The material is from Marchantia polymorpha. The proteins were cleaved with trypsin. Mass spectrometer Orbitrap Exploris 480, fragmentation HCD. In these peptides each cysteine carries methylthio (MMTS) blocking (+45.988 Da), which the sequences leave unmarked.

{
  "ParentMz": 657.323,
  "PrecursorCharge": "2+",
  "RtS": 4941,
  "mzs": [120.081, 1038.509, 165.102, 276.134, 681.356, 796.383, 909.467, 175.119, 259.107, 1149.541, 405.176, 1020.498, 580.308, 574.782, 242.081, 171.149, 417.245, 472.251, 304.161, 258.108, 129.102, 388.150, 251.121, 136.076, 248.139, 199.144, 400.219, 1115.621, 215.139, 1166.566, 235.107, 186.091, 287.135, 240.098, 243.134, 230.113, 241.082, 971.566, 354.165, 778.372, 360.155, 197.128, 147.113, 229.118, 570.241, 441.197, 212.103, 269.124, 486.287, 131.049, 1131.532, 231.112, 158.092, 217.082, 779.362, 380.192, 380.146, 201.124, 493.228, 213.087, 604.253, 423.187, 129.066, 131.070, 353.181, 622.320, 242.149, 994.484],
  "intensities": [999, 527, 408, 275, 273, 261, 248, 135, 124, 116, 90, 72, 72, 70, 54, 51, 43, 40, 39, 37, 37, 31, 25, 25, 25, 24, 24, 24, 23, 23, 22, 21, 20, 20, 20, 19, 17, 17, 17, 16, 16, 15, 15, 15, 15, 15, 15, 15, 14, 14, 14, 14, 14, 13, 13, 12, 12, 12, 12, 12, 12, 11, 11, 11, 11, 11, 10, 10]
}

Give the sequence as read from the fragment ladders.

Neutral mass 1312.631 Da (precursor m/z 657.323, 2+).

y ladder as read from the C-terminus, with water plus a proton (19.018) as the base:
y1 175.119: +156.101 = R
y2 304.161: +129.042 = E
y3 417.245: +113.084 = L/I
y4 580.308: +163.063 = Y
y5 681.356: +101.048 = T
y6 796.383: +115.027 = D
y7 909.467: +113.084 = L/I
y8 1038.509: +129.042 = E
y9 1166.566: +128.057 = Q
From the end of the y ladder to the whole peptide (MH+): 147.07 = F

We read the b series from the N-terminus, starting from a proton (1.007):
b2 276.134: +275.127 = a mass that would fit F + Q, or K + M(+15.99)
b3 405.176: +129.042 = E

Calculated mass 1312.630 Da; matched peptide FQELDTYLER. The mass differences alone cannot distinguish L from I.

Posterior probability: 99%
What each peak is: {"175.12": "y1", "304.16": "y2", "417.25": "y3", "580.31": "y4", "681.36": "y5", "796.38": "y6", "909.47": "y7", "1038.51": "y8", "1166.57": "y9", "276.13": "b2", "405.18": "b3", "158.09": "y1-NH3", "287.14": "y2-NH3", "400.22": "y3-NH3", "778.37": "y6-H2O", "779.36": "y6-NH3", "1020.50": "y8-H2O", "1149.54": "y9-NH3", "574.78": "y9-H2O++", "259.11": "b2-NH3", "388.15": "b3-NH3", "248.14": "a2", "201.12": "LD-CO internal", "215.14": "EL-CO internal", "217.08": "DT internal", "229.12": "LD internal", "230.11": "QE-CO internal", "240.10": "QE-H2O internal", "243.13": "EL internal", "258.11": "QE internal", "380.15": "DTY internal", "493.23": "LDTY internal", "120.08": "F immonium", "136.08": "Y immonium"}